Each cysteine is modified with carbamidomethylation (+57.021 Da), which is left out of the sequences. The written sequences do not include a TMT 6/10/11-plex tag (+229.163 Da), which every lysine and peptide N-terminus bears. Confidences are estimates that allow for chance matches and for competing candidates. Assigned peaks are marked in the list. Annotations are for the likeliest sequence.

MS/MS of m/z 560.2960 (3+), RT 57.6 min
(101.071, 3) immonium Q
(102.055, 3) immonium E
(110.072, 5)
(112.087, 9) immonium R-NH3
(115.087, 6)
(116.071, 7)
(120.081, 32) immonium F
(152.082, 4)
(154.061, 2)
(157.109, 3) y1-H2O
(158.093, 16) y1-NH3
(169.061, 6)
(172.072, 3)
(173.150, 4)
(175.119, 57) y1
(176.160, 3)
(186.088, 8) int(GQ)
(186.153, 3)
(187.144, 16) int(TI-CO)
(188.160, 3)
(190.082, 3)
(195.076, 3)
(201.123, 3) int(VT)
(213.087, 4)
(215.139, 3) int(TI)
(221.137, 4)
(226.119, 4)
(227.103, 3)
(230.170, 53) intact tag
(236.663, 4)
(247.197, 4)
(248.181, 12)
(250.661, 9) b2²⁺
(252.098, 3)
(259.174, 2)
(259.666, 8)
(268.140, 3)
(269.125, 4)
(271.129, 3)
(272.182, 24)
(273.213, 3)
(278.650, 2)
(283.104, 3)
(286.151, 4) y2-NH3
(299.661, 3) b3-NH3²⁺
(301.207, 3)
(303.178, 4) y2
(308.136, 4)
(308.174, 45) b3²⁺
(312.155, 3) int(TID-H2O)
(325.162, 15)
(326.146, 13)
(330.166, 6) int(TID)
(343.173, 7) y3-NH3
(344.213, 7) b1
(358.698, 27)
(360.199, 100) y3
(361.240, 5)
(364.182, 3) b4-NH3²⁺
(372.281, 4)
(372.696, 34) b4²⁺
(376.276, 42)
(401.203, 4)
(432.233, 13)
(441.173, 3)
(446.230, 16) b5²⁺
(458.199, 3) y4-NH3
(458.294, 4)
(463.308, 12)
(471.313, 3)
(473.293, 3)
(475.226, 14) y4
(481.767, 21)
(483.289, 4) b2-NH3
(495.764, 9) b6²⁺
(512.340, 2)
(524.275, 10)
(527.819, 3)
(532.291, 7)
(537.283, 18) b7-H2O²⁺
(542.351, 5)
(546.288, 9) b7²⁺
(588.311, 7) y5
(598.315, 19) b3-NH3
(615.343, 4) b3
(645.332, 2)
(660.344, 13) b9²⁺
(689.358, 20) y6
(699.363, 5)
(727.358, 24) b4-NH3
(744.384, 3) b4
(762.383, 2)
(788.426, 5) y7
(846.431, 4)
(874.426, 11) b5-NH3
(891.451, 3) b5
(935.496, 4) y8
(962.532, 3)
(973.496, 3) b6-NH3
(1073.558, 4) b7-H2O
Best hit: NRDEFVTIDGQR
How sure: 0.99
Competing matches: none
Modifications: only the fixed ones | Elemental formula: C68[13C]4H116N21[15N]O24 | Share of listed intensity explained: 63% | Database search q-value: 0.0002 | Neutral mass: 1677.866 Da | Order taken from the database: none

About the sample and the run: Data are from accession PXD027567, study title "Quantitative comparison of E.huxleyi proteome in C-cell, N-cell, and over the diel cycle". The sample derives from Emiliania huxleyi. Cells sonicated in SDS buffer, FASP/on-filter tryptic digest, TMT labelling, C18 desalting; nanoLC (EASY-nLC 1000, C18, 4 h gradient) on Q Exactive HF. Proteolysis: trypsin. The instrument in this experiment was Q Exactive HF; ions were fragmented by HCD.